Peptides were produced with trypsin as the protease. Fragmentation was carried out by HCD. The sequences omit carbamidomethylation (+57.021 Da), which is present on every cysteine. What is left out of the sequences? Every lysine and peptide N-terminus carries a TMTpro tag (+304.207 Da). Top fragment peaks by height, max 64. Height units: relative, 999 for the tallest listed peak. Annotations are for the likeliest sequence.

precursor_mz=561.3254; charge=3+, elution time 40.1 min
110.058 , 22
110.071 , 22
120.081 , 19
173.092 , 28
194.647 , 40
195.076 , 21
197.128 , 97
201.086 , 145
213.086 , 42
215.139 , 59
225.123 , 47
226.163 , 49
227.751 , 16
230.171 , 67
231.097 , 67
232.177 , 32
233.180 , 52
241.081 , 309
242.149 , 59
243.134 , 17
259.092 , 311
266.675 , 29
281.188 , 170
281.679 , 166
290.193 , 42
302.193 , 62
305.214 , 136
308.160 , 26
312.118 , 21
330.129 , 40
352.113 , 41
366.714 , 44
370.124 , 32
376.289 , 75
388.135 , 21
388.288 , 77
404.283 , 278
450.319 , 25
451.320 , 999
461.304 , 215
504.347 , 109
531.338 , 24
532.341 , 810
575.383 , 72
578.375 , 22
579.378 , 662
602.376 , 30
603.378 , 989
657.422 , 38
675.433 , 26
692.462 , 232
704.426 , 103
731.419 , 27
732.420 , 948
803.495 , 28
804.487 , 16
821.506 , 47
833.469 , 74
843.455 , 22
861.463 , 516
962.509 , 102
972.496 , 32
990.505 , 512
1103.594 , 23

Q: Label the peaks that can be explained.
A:
- 173.092: internal AE-CO
- 201.086: internal AE
- 215.139: internal EL-CO
- 225.123: internal EL-H2O
- 226.163: y1²⁺
- 231.097: internal EE-CO
- 241.081: internal EE-H2O
- 242.149: internal LQ
- 243.134: internal EL
- 259.092: internal EE
- 281.679: y2-NH3²⁺
- 290.193: y2²⁺
- 305.214: cleaved tag
- 312.118: internal AEE-H2O
- 330.129: internal AEE
- 370.124: internal EEE-H2O
- 376.289: a1
- 388.135: internal EEE
- 404.283: b1
- 451.320: y1
- 461.304: b2
- 504.347: a3
- 532.341: b3
- 575.383: a4
- 579.378: y2
- 603.378: b4
- 675.433: y3-NH3
- 692.462: y3
- 704.426: a5
- 732.420: b5
- 803.495: y4-H2O
- 821.506: y4
- 833.469: a6
- 843.455: b6-H2O
- 861.463: b6
- 962.509: a7
- 972.496: b7-H2O
- 990.505: b7
- 1103.594: b8

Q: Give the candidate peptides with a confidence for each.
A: VGAAEEELQK - 99%

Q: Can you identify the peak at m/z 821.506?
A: The signal at m/z 821.506 corresponds to y4, namely the last 4 residues (ELQK), charge 1+.

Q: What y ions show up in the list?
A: y1, y2, y3 and y4.